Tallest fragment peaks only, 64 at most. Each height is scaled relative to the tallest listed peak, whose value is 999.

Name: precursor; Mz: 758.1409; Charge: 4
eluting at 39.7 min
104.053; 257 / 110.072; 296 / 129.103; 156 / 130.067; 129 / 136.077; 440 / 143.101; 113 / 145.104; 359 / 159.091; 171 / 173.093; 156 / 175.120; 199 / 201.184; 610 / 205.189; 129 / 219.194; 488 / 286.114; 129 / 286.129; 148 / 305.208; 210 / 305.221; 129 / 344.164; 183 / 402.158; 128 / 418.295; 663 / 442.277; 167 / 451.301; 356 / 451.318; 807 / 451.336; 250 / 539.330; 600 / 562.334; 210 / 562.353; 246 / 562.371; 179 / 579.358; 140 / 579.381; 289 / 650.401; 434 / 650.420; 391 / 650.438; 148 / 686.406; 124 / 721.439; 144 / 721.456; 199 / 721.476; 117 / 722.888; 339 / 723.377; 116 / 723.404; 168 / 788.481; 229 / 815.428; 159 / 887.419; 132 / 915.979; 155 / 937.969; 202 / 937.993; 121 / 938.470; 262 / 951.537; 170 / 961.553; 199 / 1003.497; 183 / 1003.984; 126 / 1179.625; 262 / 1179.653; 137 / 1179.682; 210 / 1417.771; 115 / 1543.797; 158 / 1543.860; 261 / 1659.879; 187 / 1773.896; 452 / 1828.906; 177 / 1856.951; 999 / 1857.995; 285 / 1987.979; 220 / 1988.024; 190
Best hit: (itraq8)-ILQEYVEHQVDDTMMATAAQK(itraq8) (99%)
Modified residues: an iTRAQ 8-plex tag on the N-terminus and an iTRAQ 8-plex tag on K21 | Chemical formula: C117[13C]14H213N33[15N]2O42S2 | Calculated mass: 3028.5459 Da | Intensity explained: 45% | Protein match: Asparagine synthetase [glutamine-hydrolyzing] (ASNS, A0ABI7WFS0) | Position in protein: 484-504 | Species: Felis catus
Fragment assignments:
104.053; 257 <imm M> / 110.072; 296 <imm H> / 129.103; 156 <unknown> / 130.067; 129 <unknown> / 136.077; 440 <imm Y> / 143.101; 113 <unknown> / 145.104; 359 <unknown> / 159.091; 171 <unknown> / 173.093; 156 <int. AT> / 175.120; 199 <unknown> / 201.184; 610 <unknown> / 205.189; 129 <unknown> / 219.194; 488 <unknown> / 286.114; 129 <unknown> / 286.129; 148 <unknown> / 305.208; 210 <unknown> / 305.221; 129 <unknown> / 344.164; 183 <unknown> / 402.158; 128 <unknown> / 418.295; 663 <b_1> / 442.277; 167 <unknown> / 451.301; 356 <unknown> / 451.318; 807 <y_1> / 451.336; 250 <unknown> / 539.330; 600 <unknown> / 562.334; 210 <unknown> / 562.353; 246 <y_2-NH3> / 562.371; 179 <unknown> / 579.358; 140 <unknown> / 579.381; 289 <y_2> / 650.401; 434 <unknown> / 650.420; 391 <y_3> / 650.438; 148 <unknown> / 686.406; 124 <unknown> / 721.439; 144 <unknown> / 721.456; 199 <y_4> / 721.476; 117 <unknown> / 722.888; 339 <b_9²⁺> / 723.377; 116 <unknown> / 723.404; 168 <unknown> / 788.481; 229 <b_4> / 815.428; 159 <unknown> / 887.419; 132 <unknown> / 915.979; 155 <unknown> / 937.969; 202 <b_13²⁺> / 937.993; 121 <unknown> / 938.470; 262 <b_13²⁺ isotope> / 951.537; 170 <b_5> / 961.553; 199 <unknown> / 1003.497; 183 <b_14²⁺> / 1003.984; 126 <unknown> / 1179.625; 262 <unknown> / 1179.653; 137 <b_7> / 1179.682; 210 <unknown> / 1417.771; 115 <unknown> / 1543.797; 158 <unknown> / 1543.860; 261 <b_10> / 1659.879; 187 <unknown> / 1773.896; 452 <b_12> / 1828.906; 177 <unknown> / 1856.951; 999 <b_13-H2O> / 1857.995; 285 <unknown> / 1987.979; 220 <b_14-H2O> / 1988.024; 190 <unknown>

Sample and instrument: Derived from Felis catus. Experimental condition: time: 7 days post-infection. The sample was digested using trypsin. The mass spectrometer was TripleTOF 5600.